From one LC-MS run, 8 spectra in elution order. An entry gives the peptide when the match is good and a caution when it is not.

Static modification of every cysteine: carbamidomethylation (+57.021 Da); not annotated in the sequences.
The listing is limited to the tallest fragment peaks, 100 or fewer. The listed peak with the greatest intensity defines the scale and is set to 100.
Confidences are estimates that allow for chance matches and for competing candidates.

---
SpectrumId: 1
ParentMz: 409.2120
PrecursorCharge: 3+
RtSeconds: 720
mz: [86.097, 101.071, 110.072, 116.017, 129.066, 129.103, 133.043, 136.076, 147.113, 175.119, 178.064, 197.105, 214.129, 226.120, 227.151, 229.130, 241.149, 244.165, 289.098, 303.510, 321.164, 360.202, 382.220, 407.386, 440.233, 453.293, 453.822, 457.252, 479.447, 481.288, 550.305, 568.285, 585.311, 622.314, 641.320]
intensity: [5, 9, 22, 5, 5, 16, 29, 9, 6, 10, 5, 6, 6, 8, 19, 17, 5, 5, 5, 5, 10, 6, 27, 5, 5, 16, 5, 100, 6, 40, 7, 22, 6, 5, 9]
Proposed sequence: unassigned

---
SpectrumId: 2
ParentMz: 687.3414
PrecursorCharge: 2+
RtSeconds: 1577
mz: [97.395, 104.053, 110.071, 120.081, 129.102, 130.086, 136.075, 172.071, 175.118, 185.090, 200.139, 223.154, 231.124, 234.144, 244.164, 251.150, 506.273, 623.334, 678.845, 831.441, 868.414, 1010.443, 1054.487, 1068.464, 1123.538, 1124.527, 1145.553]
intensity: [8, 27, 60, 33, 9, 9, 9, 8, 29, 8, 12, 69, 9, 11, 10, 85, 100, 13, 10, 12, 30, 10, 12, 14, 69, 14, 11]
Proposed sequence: HLLNSSTDPFSR [0.65]; or other [0.35]
Annotation:
175.118  y1
506.273  y4
1010.443  y9
1123.538  y10
251.150  b2
868.414  b8
223.154  a2
110.071  immonium H
120.081  immonium F

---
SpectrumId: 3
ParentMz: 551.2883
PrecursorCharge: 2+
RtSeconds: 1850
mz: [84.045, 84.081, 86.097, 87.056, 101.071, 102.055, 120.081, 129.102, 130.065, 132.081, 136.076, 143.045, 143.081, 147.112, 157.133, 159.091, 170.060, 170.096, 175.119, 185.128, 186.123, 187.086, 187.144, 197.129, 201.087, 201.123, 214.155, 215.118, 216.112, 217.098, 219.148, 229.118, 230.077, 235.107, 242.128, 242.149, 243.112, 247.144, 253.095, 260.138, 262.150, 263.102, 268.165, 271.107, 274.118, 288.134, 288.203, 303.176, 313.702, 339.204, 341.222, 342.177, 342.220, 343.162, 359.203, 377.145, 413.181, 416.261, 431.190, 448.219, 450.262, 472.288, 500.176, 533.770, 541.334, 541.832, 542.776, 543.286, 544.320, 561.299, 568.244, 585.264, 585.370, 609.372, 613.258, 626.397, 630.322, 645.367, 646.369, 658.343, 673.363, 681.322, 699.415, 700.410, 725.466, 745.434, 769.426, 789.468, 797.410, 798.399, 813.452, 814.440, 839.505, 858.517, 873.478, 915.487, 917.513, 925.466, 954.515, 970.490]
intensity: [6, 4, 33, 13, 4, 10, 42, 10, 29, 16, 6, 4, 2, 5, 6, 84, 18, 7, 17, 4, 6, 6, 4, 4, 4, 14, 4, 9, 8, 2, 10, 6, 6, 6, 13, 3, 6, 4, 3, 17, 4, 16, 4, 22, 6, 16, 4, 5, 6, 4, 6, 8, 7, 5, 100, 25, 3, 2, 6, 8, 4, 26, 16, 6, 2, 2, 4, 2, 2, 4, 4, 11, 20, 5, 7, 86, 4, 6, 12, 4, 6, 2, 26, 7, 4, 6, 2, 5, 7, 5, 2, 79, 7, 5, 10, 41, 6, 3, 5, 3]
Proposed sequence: unidentified

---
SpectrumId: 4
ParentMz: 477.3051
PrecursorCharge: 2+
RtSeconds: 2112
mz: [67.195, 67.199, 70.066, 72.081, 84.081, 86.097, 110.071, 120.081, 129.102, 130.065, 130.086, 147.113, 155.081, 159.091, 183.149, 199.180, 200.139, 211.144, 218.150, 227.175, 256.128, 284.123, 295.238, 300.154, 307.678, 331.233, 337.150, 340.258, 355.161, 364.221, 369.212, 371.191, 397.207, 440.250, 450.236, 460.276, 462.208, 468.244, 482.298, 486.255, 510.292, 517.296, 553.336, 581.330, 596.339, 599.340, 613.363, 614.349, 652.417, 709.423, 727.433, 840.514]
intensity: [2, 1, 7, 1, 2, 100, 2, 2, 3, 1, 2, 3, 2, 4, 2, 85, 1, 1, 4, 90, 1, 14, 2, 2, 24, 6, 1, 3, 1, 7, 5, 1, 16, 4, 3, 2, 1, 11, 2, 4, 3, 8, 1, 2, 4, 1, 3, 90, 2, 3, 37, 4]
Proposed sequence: LILELPQK [0.50]; or other [0.50]
Annotation:
147.113  y1
614.349  y5
307.678  y5 2+
727.433  y6
364.221  y6 2+
840.514  y7
227.175  b2
340.258  b3
129.102  y1-H2O
130.086  y1-NH3
596.339  y5-H2O
709.423  y6-H2O
199.180  a2
183.149  internal-LP-CO
211.144  internal-LP
468.244  internal-ELPQ
70.066  immonium P
84.081  immonium K-NH3
86.097  immonium L/I

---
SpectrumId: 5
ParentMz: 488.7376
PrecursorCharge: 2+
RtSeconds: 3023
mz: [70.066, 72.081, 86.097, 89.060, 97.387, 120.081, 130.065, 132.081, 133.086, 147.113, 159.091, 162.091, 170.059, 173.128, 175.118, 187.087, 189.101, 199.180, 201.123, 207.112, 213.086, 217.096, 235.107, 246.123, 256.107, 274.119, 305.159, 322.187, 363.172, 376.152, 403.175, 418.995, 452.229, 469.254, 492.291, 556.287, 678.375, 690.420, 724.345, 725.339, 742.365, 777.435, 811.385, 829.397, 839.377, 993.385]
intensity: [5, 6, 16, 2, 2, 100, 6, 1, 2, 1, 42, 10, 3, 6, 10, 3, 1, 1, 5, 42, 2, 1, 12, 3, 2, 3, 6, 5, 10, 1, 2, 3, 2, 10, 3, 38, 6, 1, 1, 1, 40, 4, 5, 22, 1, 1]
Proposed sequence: no reliable match

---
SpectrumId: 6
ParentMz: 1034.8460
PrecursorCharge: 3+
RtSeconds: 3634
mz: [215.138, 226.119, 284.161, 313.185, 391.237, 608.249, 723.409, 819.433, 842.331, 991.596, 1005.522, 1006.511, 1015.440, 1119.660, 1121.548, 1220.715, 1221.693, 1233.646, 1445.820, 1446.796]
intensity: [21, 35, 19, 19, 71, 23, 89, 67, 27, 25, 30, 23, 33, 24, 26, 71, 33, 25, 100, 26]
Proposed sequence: STITSYYSPDNANENPQTQFLNLIMIK [0.60]; or other [0.40]
Annotation:
391.237  y3
991.596  y8
1119.660  y9
1220.715  y10
1445.820  y12
723.409  y12 2+
284.161  b3-H2O
215.138  internal-TI
226.119  internal-PQ

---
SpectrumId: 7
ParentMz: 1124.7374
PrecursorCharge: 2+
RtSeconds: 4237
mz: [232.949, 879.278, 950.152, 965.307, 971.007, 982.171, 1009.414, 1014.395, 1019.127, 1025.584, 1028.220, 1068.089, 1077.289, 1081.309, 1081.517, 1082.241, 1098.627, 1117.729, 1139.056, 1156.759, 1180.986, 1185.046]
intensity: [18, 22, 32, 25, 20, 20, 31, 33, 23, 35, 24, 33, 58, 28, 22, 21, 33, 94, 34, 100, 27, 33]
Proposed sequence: unknown

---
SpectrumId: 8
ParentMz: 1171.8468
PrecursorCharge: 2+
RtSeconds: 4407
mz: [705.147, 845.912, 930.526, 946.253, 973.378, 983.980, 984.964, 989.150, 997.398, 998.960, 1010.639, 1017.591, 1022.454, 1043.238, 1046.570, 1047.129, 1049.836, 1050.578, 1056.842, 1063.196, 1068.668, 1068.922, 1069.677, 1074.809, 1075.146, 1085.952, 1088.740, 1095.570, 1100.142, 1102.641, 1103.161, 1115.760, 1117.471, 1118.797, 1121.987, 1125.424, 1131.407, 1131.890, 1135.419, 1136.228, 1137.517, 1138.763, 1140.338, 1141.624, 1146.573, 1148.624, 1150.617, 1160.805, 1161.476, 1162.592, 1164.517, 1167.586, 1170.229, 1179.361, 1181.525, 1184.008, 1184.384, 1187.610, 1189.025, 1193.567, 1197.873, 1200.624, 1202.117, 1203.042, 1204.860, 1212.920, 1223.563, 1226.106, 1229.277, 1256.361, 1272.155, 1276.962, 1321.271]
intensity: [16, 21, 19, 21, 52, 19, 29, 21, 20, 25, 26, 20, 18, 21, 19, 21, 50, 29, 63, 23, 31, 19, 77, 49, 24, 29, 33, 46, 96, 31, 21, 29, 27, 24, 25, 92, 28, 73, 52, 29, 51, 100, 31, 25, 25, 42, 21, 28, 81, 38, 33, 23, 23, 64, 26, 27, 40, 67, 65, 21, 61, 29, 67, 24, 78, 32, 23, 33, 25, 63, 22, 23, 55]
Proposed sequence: unknown

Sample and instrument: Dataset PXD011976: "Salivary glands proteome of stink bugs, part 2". The biological source of the sample is Nezara viridula. Experimental condition: material: salivary glands; sex and stage: mature female; extract: soluble protein extract, trypsin digest. The peptides result from digestion with trypsin. The mass spectrometer used for acquisition was Q Exactive Plus.